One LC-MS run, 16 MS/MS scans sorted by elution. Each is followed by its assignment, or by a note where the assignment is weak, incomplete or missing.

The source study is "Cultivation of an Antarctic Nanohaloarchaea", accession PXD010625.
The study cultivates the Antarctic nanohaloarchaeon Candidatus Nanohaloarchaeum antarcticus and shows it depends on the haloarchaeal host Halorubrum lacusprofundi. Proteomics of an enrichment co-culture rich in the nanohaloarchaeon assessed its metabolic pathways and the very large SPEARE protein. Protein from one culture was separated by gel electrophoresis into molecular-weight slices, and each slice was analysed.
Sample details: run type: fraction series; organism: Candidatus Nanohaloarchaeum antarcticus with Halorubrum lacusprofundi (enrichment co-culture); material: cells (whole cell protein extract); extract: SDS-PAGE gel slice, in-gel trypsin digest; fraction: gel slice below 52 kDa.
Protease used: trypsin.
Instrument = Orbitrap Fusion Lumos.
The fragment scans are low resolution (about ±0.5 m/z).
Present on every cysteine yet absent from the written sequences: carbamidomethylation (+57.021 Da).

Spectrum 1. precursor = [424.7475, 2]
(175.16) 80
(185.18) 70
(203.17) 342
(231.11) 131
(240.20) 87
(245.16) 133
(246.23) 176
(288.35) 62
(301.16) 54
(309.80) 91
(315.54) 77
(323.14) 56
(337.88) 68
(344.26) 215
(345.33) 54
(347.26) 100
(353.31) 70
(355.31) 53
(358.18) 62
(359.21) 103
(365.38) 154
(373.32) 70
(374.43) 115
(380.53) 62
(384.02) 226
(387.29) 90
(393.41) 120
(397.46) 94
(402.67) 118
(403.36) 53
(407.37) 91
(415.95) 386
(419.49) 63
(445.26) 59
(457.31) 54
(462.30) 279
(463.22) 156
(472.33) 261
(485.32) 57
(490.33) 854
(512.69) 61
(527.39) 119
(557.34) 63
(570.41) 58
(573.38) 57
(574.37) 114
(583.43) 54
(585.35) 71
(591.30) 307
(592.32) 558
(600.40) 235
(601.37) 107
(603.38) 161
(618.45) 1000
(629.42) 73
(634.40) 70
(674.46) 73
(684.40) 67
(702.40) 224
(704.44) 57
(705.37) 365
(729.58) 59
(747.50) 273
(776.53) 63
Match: TEKPFVK - good, 95%
Cleavages seen: 6 of 6
Measured neutral mass: 847.480 Da
Peaks accounted for: 203.17 = a2, 231.11 = b2, 246.23 = y2, 309.80 = y5^2+, 359.21 = b3, 374.43 = y6^2+, 393.41 = y3, 415.95 = parent-H2O^2+, 490.33 = y4, 585.35 = b5-H2O, 603.38 = b5, 618.45 = y5, 674.46 = a6, 684.40 = b6-H2O, 702.40 = b6, 747.50 = y6

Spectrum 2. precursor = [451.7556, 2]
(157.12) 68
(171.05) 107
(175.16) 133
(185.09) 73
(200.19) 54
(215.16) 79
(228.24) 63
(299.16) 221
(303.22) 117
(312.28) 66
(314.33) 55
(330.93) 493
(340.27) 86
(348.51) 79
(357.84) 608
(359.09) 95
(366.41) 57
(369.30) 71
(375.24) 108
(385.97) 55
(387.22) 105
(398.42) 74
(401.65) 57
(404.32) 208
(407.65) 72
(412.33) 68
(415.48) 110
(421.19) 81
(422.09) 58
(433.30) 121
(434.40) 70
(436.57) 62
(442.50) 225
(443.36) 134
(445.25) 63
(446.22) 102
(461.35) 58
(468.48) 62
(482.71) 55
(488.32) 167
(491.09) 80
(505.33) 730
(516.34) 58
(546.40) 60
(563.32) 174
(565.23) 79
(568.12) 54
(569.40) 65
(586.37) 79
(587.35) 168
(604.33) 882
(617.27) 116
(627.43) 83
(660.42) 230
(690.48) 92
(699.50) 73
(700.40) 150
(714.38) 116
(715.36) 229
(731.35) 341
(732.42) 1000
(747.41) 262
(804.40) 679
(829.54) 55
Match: AVQVTTGAR - good, 95%
Cleavages seen: 6 of 8
Measured neutral mass: 901.497 Da
Peaks accounted for: 157.12 = y1-H2O, 171.05 = b2, 175.16 = y1, 228.24 = y2-H2O, 299.16 = b3, 303.22 = y3, 357.84 = y7-H2O^2+, 387.22 = y4-NH3, 404.32 = y4, 488.32 = y5-NH3, 505.33 = y5, 586.37 = y6-H2O, 587.35 = y6-NH3, 604.33 = y6, 700.40 = a8, 714.38 = y7-H2O, 715.36 = y7-NH3, 732.42 = y7

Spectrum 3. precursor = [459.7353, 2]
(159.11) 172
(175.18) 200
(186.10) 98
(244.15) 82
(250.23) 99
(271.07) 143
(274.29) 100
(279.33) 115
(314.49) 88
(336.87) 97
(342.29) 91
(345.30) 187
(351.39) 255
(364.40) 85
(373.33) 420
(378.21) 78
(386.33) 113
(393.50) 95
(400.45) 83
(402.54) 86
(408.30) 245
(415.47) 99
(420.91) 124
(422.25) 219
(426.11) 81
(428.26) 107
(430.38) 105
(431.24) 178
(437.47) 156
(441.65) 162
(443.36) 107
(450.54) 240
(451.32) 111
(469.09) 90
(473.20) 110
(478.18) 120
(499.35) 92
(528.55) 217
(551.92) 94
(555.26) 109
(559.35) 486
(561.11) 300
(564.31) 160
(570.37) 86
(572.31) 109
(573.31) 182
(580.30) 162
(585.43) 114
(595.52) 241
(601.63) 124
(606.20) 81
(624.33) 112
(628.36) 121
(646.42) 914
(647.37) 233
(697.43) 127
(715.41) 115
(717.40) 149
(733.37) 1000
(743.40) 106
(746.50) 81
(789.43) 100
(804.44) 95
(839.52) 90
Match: GGASSVDAVR - firm, 99%
Cleavages seen: 7 of 9
Measured neutral mass: 917.456 Da
Peaks accounted for: 175.18 = y1, 186.10 = b3, 274.29 = y2, 345.30 = y3, 431.24 = y9^2+ or a6, 559.35 = y5, 628.36 = y6-H2O, 646.42 = y6, 647.37 = y6 iso1, 715.41 = y7-H2O, 733.37 = y7, 804.44 = y8

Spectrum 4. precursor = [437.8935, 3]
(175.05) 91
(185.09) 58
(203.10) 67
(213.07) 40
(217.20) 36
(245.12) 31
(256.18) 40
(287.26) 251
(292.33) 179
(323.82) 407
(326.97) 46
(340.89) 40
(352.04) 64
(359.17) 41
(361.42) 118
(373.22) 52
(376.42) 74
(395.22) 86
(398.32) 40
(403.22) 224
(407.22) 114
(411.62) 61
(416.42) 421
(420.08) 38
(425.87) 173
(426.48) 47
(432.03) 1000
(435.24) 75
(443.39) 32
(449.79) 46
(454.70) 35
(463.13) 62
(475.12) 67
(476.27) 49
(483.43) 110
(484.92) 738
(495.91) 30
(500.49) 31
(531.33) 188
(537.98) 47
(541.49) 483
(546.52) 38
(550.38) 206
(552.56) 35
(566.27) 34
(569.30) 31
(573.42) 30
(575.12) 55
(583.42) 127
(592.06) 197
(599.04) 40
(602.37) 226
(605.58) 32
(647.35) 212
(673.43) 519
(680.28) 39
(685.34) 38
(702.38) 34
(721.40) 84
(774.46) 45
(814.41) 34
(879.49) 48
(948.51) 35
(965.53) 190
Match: unassigned
Measured neutral mass: 1310.659 Da

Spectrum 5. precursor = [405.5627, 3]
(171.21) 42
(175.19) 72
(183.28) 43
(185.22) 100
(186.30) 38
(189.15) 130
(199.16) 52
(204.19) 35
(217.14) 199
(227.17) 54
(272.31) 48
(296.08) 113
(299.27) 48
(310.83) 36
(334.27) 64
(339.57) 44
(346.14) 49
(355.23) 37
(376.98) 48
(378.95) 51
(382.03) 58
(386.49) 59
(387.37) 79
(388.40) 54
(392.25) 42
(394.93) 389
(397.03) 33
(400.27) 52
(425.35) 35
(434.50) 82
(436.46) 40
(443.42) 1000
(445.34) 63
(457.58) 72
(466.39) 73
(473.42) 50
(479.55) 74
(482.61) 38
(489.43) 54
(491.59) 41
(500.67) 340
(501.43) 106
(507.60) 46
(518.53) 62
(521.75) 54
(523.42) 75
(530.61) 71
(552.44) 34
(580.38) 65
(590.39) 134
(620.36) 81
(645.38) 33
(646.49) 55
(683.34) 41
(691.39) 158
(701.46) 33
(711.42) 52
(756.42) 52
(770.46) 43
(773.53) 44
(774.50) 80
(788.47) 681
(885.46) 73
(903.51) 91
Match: SELPPTTSVKR - firm, 98%
Cleavages seen: 7 of 10
Measured neutral mass: 1213.666 Da
Peaks accounted for: 175.19 = y1, 189.15 = a2, 217.14 = b2, 296.08 = y8^3+ or y5^2+, 394.93 = y7^2+, 434.50 = y8-H2O^2+, 443.42 = y8^2+, 489.43 = y4, 590.39 = y5, 691.39 = y6, 788.47 = y7, 885.46 = y8

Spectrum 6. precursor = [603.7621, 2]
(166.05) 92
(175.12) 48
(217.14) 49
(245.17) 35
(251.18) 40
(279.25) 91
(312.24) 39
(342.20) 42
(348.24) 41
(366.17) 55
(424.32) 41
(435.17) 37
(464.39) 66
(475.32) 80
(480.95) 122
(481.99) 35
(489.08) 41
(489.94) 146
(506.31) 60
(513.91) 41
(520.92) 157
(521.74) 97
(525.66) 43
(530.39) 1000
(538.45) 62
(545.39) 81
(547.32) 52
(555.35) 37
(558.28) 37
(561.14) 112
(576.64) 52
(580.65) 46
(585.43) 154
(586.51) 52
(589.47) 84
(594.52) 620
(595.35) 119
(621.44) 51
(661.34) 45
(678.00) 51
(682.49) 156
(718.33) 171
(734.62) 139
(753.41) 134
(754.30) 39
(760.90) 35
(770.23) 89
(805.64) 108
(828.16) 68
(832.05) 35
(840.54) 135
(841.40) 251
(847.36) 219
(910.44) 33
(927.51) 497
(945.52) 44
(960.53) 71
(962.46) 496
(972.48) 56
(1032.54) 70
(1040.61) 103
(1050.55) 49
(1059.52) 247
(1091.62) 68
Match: FPDENEYHR - good, 95%
Cleavages seen: 7 of 8
Measured neutral mass: 1205.510 Da
Peaks accounted for: 175.12 = y1, 217.14 = a2, 245.17 = b2, 312.24 = y2, 342.20 = b3-H2O, 424.32 = y6^2+, 475.32 = y3, 489.08 = b4, 530.39 = y8^2+, 585.43 = b5-H2O, 586.51 = b5-H2O iso1, 594.52 = parent-H2O^2+, 718.33 = y5, 847.36 = y6, 945.52 = y7-NH3, 962.46 = y7, 1032.54 = b8, 1059.52 = y8

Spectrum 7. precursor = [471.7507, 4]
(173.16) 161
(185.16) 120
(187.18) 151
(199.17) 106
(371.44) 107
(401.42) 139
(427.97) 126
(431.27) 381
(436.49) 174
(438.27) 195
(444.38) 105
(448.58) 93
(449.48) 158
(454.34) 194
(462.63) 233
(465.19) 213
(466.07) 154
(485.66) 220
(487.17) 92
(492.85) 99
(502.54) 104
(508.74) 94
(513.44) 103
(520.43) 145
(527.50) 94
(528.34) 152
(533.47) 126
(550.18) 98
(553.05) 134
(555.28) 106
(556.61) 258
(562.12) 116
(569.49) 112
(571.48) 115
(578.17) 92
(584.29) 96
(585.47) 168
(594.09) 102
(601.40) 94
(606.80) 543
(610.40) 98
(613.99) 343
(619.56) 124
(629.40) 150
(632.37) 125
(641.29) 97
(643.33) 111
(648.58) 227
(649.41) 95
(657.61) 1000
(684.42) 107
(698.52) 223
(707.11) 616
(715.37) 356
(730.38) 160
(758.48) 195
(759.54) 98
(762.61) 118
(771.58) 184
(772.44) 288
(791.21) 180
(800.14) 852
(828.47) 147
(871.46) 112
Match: ATLGEVSNSEHSLKQVGK - firm, 99%
Cleavages seen: 10 of 17
Measured neutral mass: 1882.974 Da
Peaks accounted for: 173.16 = b2, 431.27 = y4, 513.44 = y9^2+, 571.48 = b6 or y16^3+, 606.80 = b12^2+, 613.99 = y11^2+, 657.61 = y12^2+, 707.11 = y13^2+, 771.58 = y14^2+, 772.44 = b8, 800.14 = y15^2+

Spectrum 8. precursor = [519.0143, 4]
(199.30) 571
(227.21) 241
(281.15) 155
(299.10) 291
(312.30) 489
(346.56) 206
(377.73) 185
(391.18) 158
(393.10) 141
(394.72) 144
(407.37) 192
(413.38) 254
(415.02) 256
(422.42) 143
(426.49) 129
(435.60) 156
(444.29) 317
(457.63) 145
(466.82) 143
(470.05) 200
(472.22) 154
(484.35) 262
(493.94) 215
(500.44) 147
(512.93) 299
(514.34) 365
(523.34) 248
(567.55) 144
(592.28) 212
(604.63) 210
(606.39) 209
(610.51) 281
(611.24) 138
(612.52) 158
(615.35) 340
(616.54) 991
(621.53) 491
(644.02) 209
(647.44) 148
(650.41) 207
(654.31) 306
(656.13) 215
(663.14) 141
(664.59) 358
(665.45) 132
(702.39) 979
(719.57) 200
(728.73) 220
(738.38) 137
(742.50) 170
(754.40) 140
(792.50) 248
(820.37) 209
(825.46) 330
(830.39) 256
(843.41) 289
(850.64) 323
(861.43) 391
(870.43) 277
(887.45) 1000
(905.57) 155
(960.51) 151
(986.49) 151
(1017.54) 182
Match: no reliable match
Measured neutral mass: 2072.028 Da

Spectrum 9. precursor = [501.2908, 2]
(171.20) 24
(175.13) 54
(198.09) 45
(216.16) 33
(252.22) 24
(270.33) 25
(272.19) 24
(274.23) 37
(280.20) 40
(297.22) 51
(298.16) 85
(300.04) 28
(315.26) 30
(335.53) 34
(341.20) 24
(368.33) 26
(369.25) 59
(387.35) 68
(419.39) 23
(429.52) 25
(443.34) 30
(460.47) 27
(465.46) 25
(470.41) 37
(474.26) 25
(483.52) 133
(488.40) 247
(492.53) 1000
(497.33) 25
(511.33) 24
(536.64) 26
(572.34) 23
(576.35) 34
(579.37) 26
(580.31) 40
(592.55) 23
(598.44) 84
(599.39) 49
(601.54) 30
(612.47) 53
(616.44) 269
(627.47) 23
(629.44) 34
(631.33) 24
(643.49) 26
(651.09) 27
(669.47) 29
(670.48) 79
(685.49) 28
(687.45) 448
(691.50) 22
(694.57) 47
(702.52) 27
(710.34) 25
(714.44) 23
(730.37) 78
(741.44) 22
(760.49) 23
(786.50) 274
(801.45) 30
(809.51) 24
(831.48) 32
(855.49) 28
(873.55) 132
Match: QSVAQTIVR - firm, 99%
Cleavages seen: 8 of 8
Measured neutral mass: 1000.567 Da
Peaks accounted for: 175.13 = y1, 198.09 = b2-H2O, 216.16 = b2, 274.23 = y2, 297.22 = b3-H2O, 298.16 = b3-NH3, 315.26 = b3, 368.33 = b4-H2O, 387.35 = y3, 470.41 = y4-H2O, 488.40 = y4, 492.53 = parent-H2O^2+, 497.33 = b5-NH3, 598.44 = y5-H2O, 616.44 = y5, 669.47 = y6-H2O, 687.45 = y6, 710.34 = b7-H2O, 786.50 = y7, 809.51 = b8-H2O, 855.49 = y8-H2O, 873.55 = y8

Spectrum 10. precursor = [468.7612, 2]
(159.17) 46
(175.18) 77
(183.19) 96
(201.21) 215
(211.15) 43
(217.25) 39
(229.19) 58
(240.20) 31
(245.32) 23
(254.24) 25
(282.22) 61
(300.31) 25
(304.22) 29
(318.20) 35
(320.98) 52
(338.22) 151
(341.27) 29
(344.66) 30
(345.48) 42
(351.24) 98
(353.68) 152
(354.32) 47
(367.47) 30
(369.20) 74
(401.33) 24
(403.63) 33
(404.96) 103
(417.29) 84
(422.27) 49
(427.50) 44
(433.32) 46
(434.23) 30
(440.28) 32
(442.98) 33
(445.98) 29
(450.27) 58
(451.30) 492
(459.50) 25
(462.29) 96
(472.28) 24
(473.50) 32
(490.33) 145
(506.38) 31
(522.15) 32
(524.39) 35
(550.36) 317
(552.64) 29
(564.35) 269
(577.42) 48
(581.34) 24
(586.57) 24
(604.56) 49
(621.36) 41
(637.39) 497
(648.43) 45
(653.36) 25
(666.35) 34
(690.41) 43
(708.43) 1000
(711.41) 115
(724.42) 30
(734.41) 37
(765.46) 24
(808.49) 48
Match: EVASVIYR - good, 95%
Cleavages seen: 6 of 7
Measured neutral mass: 935.508 Da
Peaks accounted for: 175.18 = y1, 201.21 = a2, 211.15 = b2-H2O, 229.19 = b2, 282.22 = b3-H2O, 338.22 = y2, 369.20 = b4-H2O, 433.32 = y3-H2O, 451.30 = y3, 550.36 = y4, 581.34 = b6-H2O, 637.39 = y5, 690.41 = y6-H2O, 708.43 = y6

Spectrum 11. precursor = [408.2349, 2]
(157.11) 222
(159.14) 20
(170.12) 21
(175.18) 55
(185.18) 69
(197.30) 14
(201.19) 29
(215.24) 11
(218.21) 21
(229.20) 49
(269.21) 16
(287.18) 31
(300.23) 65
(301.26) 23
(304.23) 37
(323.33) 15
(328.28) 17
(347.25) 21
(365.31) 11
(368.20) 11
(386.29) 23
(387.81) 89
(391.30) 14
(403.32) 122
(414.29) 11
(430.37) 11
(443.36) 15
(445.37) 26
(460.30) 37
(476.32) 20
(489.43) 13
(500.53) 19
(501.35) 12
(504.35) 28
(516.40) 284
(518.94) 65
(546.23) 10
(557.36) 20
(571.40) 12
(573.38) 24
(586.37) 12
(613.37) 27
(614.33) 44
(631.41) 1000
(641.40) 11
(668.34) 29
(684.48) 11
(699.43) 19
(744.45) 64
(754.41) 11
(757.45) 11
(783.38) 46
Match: ALDLVER - good, 95%
Cleavages seen: 6 of 6
Measured neutral mass: 814.455 Da
Peaks accounted for: 157.11 = a2 or y1-H2O, 175.18 = y1, 185.18 = b2, 287.18 = y2-NH3, 300.23 = b3, 304.23 = y2, 386.29 = y3-NH3, 403.32 = y3, 516.40 = y4, 614.33 = y5-NH3, 631.41 = y5, 744.45 = y6

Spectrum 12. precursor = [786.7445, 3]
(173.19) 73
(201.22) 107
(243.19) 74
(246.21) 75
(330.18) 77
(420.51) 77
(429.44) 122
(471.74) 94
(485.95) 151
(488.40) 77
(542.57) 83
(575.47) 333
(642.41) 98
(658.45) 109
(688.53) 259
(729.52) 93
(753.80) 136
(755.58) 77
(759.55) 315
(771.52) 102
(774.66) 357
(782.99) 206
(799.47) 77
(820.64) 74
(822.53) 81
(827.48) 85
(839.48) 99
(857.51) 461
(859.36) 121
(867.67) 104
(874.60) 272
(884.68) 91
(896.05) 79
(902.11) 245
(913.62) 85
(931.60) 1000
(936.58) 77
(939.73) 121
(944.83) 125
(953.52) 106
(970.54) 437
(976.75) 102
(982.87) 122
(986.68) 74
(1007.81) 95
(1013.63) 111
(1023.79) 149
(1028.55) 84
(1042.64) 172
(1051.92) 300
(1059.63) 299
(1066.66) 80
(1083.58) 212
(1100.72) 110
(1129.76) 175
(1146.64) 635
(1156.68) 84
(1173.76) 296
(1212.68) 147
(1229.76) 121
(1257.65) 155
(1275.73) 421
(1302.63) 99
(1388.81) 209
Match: AQGEKQSQILESQGDAISTVLR - firm, 99%
Cleavages seen: 16 of 21
Measured neutral mass: 2357.212 Da
Peaks accounted for: 429.44 = b8^2+, 485.95 = b9^2+, 488.40 = y4, 542.57 = b10^2+, 575.47 = y5, 642.41 = b6, 658.45 = y18^3+, 688.53 = y6, 729.52 = b7, 759.55 = y7, 839.48 = b8-H2O, 857.51 = b8, 859.36 = y16^2+, 874.60 = y8, 913.62 = y9-H2O, 931.60 = y9, 953.52 = b9-NH3, 970.54 = b9, 986.68 = b19^2+, 1042.64 = y10-NH3 or y19-H2O^2+, 1051.92 = y19^2+, 1059.63 = y10, 1066.66 = b10-NH3, 1083.58 = b10 or b21-H2O^2+, 1146.64 = y11, 1212.68 = b11, 1275.73 = y12, 1388.81 = y13

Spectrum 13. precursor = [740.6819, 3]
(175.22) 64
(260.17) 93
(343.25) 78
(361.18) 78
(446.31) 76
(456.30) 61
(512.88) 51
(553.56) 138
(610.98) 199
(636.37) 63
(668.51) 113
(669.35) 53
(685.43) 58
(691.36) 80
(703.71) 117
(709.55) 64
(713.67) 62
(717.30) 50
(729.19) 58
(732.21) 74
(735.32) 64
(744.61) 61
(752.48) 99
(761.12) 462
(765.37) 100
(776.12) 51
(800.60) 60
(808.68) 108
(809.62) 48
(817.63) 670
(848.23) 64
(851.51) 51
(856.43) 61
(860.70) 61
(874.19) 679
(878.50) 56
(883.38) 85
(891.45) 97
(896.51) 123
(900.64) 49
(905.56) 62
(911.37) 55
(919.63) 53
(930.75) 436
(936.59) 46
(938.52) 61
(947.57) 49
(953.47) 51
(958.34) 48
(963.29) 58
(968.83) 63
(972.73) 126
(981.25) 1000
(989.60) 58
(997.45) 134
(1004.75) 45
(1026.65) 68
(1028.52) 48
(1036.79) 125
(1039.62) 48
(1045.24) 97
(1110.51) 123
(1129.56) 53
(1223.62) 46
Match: MQTLLLNADDVDENARMDR - firm, 99%
Cleavages seen: 13 of 18
Measured neutral mass: 2219.024 Da
Peaks accounted for: 175.22 = y1, 260.17 = b2, 343.25 = b3-H2O, 361.18 = b3, 456.30 = b4-H2O, 553.56 = y9^2+, 610.98 = y10^2+, 668.51 = y11^2+, 703.71 = y12^2+, 761.12 = y13^2+, 808.68 = y14-H2O^2+, 817.63 = y14^2+, 874.19 = y15^2+, 891.45 = y7, 900.64 = b16^2+, 930.75 = y16^2+, 981.25 = y17^2+, 1045.24 = y18^2+

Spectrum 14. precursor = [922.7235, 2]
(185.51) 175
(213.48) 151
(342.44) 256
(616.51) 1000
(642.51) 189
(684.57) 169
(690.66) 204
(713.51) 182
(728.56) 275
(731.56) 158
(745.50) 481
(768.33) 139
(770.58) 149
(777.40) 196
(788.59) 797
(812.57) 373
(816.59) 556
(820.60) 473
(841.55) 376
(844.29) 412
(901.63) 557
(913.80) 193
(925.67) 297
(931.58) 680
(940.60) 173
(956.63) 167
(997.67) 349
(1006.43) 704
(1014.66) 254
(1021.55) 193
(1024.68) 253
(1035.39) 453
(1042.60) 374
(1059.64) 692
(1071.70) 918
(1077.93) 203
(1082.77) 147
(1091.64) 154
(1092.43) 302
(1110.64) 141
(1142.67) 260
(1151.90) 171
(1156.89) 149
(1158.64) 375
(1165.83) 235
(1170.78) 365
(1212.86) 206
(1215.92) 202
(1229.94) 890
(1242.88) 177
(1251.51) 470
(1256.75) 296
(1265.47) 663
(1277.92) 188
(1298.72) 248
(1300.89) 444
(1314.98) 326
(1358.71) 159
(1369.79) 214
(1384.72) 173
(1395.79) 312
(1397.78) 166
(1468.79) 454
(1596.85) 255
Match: not identified
Measured neutral mass: 1843.432 Da

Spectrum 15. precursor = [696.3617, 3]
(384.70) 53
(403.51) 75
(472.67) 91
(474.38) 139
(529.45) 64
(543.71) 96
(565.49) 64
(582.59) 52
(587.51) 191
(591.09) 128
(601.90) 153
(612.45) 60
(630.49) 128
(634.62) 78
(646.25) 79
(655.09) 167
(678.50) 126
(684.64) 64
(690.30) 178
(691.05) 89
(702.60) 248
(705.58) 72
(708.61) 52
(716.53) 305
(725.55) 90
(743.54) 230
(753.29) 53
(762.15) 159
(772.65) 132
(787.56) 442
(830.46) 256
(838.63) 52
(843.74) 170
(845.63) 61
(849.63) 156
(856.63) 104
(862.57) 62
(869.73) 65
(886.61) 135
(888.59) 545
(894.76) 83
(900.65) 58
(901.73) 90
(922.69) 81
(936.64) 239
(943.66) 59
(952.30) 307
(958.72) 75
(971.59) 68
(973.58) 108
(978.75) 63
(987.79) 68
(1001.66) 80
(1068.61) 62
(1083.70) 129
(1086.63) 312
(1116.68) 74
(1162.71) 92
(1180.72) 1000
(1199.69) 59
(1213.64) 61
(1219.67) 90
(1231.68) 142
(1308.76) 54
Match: no reliable match
Measured neutral mass: 2086.063 Da

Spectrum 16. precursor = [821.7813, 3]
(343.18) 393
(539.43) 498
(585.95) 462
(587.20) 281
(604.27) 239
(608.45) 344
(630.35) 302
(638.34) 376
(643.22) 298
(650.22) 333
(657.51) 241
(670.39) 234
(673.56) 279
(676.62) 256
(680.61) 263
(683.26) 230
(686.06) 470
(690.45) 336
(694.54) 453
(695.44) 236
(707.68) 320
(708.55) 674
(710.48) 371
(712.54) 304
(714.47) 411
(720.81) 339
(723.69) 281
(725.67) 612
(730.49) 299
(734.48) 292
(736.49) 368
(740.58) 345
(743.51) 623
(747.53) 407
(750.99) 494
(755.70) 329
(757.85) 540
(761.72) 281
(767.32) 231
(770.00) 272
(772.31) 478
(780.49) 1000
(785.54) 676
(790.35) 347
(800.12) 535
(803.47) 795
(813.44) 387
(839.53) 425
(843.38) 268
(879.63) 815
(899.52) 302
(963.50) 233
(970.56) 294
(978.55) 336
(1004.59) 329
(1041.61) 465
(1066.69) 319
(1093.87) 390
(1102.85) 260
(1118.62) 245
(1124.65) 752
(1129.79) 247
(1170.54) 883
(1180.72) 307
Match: LKAGEDDAVAAEISDVVAAVPVPVK - firm, 99%
Cleavages seen: 12 of 24
Measured neutral mass: 2462.322 Da
Peaks accounted for: 343.18 = y3, 539.43 = y5, 585.95 = b12^2+, 638.34 = y6, 686.06 = b14^2+, 734.48 = b15-H2O^2+, 743.51 = b15^2+, 747.53 = y15^2+, 780.49 = y8, 879.63 = y9, 899.52 = b9, 963.50 = b20^2+, 970.56 = b10, 978.55 = y10, 1041.61 = b11, 1093.87 = y11, 1170.54 = b12, 1180.72 = y12